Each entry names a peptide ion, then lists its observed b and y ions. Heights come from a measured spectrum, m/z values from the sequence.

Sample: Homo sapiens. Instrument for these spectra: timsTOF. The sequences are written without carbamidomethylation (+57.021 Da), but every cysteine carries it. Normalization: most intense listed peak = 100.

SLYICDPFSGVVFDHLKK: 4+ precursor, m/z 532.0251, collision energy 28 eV
1) 443.761 [100] = y7²⁺
2) 525.351 [44] = y4
3) 565.322 [91] = y10²⁺
4) 687.382 [88] = y12²⁺
5) 744.896 [58] = y13²⁺
6) 787.446 [49] = y6
7) 849.381 [11] = b7
8) 886.515 [24] = y7
9) 1129.636 [29] = y10

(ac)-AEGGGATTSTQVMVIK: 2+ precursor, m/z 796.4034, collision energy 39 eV
1) 357.140 [58] = b4
2) 485.199 [100] = b6
3) 774.326 [72] = b9
4) 1107.608 [62] = y10
5) 1235.666 [34] = y12

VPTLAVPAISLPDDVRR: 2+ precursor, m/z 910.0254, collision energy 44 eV
1) 298.176 [30] = b3
2) 411.260 [84] = b4
3) 430.288 [51] = y3
4) 482.297 [64] = b5
5) 545.315 [42] = y4
6) 581.366 [47] = b6
7) 757.395 [48] = y6
8) 862.540 [38] = b9
9) 949.572 [100] = b10
10) 1070.595 [65] = y9
11) 1238.685 [82] = y11
12) 1337.754 [33] = y12
13) 1389.762 [29] = b14
14) 1408.791 [52] = y13

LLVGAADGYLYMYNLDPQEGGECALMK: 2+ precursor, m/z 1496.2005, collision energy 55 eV
1) 454.302 [53] = b5
2) 525.340 [94] = b6
3) 622.305 [89] = y5
4) 640.366 [65] = b7
5) 697.388 [49] = b8
6) 860.451 [68] = b9
7) 865.391 [78] = y8
8) 973.535 [92] = b10
9) 994.433 [100] = y9
10) 1136.599 [41] = b11
11) 1219.545 [57] = y11
12) 1334.572 [60] = y12
13) 1544.745 [24] = b14
14) 1561.698 [88] = y14